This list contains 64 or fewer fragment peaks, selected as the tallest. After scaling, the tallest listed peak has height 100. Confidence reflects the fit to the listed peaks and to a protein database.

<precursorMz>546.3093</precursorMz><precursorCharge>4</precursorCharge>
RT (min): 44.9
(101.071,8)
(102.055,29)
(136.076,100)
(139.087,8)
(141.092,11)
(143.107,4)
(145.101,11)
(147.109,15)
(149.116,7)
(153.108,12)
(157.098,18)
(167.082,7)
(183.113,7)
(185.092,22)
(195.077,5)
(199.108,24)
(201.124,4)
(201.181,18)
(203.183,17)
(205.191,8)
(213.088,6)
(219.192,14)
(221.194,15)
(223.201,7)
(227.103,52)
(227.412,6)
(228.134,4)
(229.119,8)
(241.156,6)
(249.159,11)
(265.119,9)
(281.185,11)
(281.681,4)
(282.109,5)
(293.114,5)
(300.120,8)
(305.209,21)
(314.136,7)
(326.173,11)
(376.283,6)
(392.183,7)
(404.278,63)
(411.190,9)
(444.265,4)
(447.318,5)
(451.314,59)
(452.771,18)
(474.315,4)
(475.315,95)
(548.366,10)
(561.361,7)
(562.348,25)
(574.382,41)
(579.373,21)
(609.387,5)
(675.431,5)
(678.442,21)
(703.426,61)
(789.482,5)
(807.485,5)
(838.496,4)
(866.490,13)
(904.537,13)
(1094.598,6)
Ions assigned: 451.314 y1; 579.373 y2; 678.442 y3; 807.485 y4; 904.537 y5; 452.771 y5++; 404.278 b1; 475.315 b2; 574.382 b3; 703.426 b4; 866.490 b5; 1094.598 b7; 561.361 y2-H2O; 562.348 y2-NH3; 281.681 y2-NH3++; 789.482 y4-H2O; 376.283 a1; 447.318 a2; 675.431 a4; 838.496 a5; 157.098 int(PS-CO); 167.082 int(PS-H2O); 185.092 int(PS); 199.108 int(PE-CO); 201.124 int(VE-CO); 213.088 int(DP); 227.103 int(PE); 228.134 int(VQ); 229.119 int(VE); 265.119 int(EY-CO); 282.109 int(DPS-H2O); 293.114 int(EY); 300.120 int(DPS); 101.071 immonium Q; 102.055 immonium E; 136.076 immonium Y; 305.209 cleaved tag
Best match: (itraq8)-VAVEYLDPSPEVQK(itraq8)
Assignment confidence: firm, 99%
Modifications: an iTRAQ 8-plex tag on the N-terminus and an iTRAQ 8-plex tag on K14 | Precursor mass error: -2.8 ppm | Bond coverage: 11 of 13 | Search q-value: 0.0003 | Species: Capra hircus | Order taken from the database: L6-D7, P8-S9

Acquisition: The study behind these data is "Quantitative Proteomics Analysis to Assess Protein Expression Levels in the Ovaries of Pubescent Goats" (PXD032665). Sampled organism(s): Capra hircus. Conditions of this sample: strain: Anhui white goat; material: ovary; itraq mix: prepubertal and pubertal ovaries. Digestion was done with trypsin. Data acquired on Q Exactive HF.